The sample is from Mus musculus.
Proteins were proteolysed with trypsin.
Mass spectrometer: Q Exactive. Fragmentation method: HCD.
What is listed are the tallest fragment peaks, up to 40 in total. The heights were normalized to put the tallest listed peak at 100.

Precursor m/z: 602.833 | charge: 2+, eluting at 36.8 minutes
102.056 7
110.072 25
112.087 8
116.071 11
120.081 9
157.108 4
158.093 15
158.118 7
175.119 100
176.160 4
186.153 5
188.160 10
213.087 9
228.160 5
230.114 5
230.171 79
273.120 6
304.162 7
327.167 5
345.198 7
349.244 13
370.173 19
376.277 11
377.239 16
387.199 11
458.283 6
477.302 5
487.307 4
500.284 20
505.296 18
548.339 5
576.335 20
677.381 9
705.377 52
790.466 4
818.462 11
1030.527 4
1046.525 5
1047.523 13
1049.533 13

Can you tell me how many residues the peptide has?
8 residues in total.

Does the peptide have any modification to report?
Yes. To be listed: a TMT 6/10/11-plex tag on the N-terminus.

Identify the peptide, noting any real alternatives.
(tmt)-FQAEIPDR
Est. probability: 99%

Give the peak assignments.
y1+ +R = 175.119 | y3+ +PD = 387.199 | y4+ +I = 500.284 | b1+ +(tmt)-F = 377.239 | b2+ +Q = 505.296 | b3+ +A = 576.335 | b4+ +E = 705.377 | b5+ +I = 818.462 | y1-H2O+ = 157.108 | y1-NH3+ = 158.093 | y2-NH3+ = 273.120 | y3-NH3+ = 370.173 | a1+ = 349.244 | a2+ = 477.302 | a3+ = 548.339 | a4+ = 677.381 | a5+ = 790.466 | int. PD = 213.087 | Imm-E = 102.056 | Imm-R-NH3 = 112.087 | Imm-F = 120.081 | cleaved tag = 230.171